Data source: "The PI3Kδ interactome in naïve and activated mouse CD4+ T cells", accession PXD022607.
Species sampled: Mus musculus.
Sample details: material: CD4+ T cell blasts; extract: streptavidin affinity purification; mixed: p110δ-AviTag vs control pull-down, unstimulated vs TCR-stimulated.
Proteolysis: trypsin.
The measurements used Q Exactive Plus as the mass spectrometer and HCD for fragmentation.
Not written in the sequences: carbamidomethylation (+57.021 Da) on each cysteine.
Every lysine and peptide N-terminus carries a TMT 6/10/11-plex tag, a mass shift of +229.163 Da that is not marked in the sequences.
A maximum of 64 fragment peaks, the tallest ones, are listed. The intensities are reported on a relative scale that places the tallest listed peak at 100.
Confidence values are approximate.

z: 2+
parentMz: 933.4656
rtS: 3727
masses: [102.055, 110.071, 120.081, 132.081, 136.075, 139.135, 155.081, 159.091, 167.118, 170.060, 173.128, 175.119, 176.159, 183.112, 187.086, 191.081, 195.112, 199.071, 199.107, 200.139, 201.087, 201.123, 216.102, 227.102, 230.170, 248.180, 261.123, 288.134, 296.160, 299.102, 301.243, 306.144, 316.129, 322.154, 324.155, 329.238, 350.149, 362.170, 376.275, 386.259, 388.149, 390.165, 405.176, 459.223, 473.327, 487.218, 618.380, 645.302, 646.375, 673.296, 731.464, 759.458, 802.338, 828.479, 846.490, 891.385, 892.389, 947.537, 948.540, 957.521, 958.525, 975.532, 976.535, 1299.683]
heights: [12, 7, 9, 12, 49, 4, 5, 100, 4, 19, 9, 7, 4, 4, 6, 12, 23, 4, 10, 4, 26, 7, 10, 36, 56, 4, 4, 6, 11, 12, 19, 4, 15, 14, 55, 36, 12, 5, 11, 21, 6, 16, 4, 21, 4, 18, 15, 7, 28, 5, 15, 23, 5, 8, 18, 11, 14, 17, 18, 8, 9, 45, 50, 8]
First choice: VGPYISEPPEYWEA
Chance of being right: 90%
Competing matches: -
Modified residues: only the fixed ones | Chemical formula: C86[13C]4H125N16[15N]O26 | Calculated mass: 1864.9086 Da | Error: +4.3 ppm | Bond coverage: 7 of 13 | Measured neutral mass: 1864.917 Da | Residues whose order the peaks leave open: P3-Y4, P8-Y11, W12-A14
Labelled peaks: imm E 102.055; imm Y 136.075; imm W 159.091; y2-H2O 201.087; cleaved tag 230.170; a1 301.243; internal EPP-H2O 306.144; internal EPP 324.155; b1 329.238; b2 386.259; internal PEY 390.165; y3 405.176; internal PPEY 487.218; a4 618.380; b4 646.375; internal PPEYW 673.296; a5 731.464; b5 759.458; internal PPEYWE 802.338; b6-H2O 828.479; b6 846.490; y7 891.385; a7 947.537; a7 13C 948.540; b7-H2O 957.521; b7-H2O 13C 958.525; b7 975.532; b7 13C 976.535